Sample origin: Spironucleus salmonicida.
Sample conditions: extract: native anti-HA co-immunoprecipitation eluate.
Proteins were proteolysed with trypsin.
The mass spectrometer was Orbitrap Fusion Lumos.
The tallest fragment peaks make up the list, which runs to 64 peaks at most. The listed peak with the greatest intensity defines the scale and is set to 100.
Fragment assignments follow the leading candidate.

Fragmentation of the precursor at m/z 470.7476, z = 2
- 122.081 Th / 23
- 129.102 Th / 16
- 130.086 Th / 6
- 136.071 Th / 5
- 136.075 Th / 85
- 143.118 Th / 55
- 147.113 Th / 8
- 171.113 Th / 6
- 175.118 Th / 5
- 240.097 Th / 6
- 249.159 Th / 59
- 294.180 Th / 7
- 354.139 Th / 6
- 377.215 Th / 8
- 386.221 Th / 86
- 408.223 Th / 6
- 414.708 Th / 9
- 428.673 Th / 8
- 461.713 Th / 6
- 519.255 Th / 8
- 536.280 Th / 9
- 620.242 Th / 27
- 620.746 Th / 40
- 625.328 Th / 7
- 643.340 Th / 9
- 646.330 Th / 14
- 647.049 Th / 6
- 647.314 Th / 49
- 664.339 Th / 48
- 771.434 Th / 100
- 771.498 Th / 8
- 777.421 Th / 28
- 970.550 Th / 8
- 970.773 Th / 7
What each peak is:
147.113,y1 +K
294.180,y2 +F
408.223,y3 +N
536.280,y4 +Q
664.339,y5 +Q
777.421,y6 +L
647.314,b5
129.102,y1-H2O
130.086,y1-NH3
519.255,y4-NH3
249.159,a2
377.215,a3
136.075,imm. Y
Suggested sequence: YLQQNFK, firm, 99%
Formula: C44H65N11O12 | Theoretical neutral mass: 939.4814 Da | Mass error: -0.8 ppm | Intensity explained: 43% | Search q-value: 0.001 | Protein match: Uncharacterized protein (SS50377_17862, V6LE42) | Organism: Spironucleus salmonicida | Order not shown by the fragments: none